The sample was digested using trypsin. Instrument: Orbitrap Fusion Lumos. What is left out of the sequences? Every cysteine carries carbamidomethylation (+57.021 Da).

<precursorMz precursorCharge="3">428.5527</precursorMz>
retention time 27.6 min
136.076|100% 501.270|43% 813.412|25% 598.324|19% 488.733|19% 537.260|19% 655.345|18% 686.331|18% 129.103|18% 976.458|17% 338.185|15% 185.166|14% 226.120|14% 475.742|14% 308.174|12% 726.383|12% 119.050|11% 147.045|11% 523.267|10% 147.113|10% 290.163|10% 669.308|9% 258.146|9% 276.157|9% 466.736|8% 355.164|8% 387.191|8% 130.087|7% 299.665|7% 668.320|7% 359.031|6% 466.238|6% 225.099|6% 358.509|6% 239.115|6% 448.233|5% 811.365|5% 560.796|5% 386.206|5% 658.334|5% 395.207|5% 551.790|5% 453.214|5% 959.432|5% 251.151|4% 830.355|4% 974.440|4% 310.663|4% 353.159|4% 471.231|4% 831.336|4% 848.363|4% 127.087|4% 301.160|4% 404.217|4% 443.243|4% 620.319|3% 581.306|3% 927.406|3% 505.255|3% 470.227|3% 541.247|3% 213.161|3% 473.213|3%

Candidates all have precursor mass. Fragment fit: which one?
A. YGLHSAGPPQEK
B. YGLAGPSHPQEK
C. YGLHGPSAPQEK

Final answer: A, YGLHSAGPPQEK.

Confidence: secure, 99%
Fragment annotation: y1 = 147.113; y2 = 276.157; y3 = 404.217; y4 = 501.270; y5 = 598.324; y5^2 = 299.665; y6 = 655.345; y7 = 726.383; y8 = 813.412; y9^2 = 475.742; y11^2 = 560.796; b7 = 686.331; y1-18 = 129.103; y1-17 = 130.087; y2-18 = 258.146; y3-18 = 386.206; y3-17 = 387.191; y9-18^2 = 466.736; y11-18^2 = 551.790; b7-18 = 668.320; a7 = 658.334; internal HS = 225.099; internal PQ = 226.120; internal LH = 251.151; internal GLH = 308.174; internal LHS = 338.185; internal HSAG = 353.159; internal PQE = 355.164; internal GLHS = 395.207; imm Y = 136.076